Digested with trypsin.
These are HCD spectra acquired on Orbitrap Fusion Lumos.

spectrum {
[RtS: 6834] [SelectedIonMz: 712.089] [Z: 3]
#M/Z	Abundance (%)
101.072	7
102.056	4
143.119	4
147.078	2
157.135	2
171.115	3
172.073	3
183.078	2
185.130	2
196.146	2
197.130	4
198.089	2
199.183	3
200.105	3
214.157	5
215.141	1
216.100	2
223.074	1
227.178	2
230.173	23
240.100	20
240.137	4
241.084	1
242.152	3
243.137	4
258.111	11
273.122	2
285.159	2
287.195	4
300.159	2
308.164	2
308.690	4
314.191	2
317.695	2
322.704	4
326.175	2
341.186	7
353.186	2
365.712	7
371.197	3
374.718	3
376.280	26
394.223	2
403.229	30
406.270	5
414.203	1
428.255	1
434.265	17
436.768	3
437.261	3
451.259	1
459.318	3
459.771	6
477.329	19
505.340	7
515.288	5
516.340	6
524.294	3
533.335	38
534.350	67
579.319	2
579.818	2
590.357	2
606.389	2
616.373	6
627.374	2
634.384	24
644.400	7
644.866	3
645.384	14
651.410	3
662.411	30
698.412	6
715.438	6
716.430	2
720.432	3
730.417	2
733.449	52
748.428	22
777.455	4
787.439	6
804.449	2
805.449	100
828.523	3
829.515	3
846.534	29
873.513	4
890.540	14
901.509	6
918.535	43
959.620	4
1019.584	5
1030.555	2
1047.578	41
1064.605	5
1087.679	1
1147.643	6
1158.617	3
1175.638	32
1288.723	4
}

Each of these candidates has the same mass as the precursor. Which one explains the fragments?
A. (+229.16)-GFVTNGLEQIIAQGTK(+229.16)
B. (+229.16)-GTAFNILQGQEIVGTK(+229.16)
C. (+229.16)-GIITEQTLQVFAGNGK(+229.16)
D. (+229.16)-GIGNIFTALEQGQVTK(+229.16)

Option A, (+229.16)-GFVTNGLEQIIAQGTK(+229.16).

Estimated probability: 99%
Explained peaks: 101.072 (immonium Q), 102.056 (immonium E), 143.119 (internal GL-CO), 157.135 (internal IA-CO), 171.115 (internal GL), 172.073 (internal NG), 185.130 (internal IA), 198.089 (internal TN-H2O), 199.183 (internal II-CO), 200.105 (internal AQ), 214.157 (internal QI-CO), 215.141 (internal LE-CO), 216.100 (internal TN), 227.178 (internal II), 230.173 (whole tag), 240.100 (internal EQ-H2O), 242.152 (internal QI), 243.137 (internal LE), 258.111 (internal EQ), 273.122 (internal TNG), 285.159 (internal NGL), 287.195 (b1), 300.159 (internal GLE), 322.704 (y4-H2O++), 353.186 (internal LEQ-H2O), 371.197 (internal LEQ), 376.280 (y1), 406.270 (a2), 414.203 (internal NGLE), 434.265 (b2), 459.318 (y2-H2O), 477.329 (y2), 505.340 (a3), 516.340 (y3-H2O), 533.335 (b3), 534.350 (y3), 606.389 (a4), 616.373 (b4-H2O), 634.384 (b4), 644.400 (y4-H2O), 645.384 (y4-NH3), 662.411 (y4), 715.438 (y5-H2O), 720.432 (a5), 730.417 (b5-H2O), 733.449 (y5), 748.428 (b5), 777.455 (a6), 787.439 (b6-H2O), 805.449 (b6), 828.523 (y6-H2O), 829.515 (y6-NH3), 846.534 (y6), 890.540 (a7), 901.509 (b7-NH3), 918.535 (b7), 959.620 (y7), 1019.584 (a8), 1030.555 (b8-NH3), 1047.578 (b8), 1087.679 (y8), 1147.643 (a9), 1158.617 (b9-NH3), 1175.638 (b9), 1288.723 (b10)